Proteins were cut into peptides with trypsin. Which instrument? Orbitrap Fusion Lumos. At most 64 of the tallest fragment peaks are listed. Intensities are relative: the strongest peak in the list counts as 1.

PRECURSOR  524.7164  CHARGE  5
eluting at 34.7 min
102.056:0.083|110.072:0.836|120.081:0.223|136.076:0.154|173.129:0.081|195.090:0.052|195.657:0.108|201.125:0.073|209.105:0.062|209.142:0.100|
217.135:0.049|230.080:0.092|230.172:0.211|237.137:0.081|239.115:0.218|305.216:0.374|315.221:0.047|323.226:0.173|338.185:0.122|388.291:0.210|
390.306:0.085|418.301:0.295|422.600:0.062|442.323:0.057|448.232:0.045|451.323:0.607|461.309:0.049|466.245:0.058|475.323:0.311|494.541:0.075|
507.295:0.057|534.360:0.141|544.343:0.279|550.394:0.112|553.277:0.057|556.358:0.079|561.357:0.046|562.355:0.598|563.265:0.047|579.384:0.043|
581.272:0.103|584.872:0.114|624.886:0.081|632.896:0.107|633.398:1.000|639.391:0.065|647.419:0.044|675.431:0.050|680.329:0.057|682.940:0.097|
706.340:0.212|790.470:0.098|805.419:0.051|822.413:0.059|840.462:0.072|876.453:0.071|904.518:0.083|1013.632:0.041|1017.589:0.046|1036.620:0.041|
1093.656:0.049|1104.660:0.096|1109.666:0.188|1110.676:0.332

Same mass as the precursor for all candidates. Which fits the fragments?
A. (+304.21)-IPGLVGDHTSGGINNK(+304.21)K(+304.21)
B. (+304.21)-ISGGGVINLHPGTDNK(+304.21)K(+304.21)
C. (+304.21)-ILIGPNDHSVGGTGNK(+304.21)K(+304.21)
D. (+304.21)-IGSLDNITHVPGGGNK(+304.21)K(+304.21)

Which one? D, (+304.21)-IGSLDNITHVPGGGNK(+304.21)K(+304.21). In terms of matched b and y ions, the counts are 4 for A, 4 for B, 3 for C and 14 for D.

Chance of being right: 99%
Interpreted peaks: 110.072 -> imm H, 173.129 -> int SL-CO, 201.125 -> int SL, 209.142 -> int HV-CO, 230.080 -> int DN, 237.137 -> int HV, 239.115 -> int TH, 305.216 -> tag ion, 338.185 -> int THV, 390.306 -> a1+, 418.301 -> b1+, 422.600 -> y7+++, 442.323 -> y2++, 451.323 -> y1+, 466.245 -> int NITH, 475.323 -> b2+, 534.360 -> a3+, 544.343 -> b3-H2O+, 556.358 -> y5++, 562.355 -> b3+, 584.872 -> y6++, 624.886 -> y7-NH3++, 633.398 -> y7++, 675.431 -> b4+, 682.940 -> y8++, 790.470 -> b5+, 904.518 -> b6+, 1017.589 -> b7+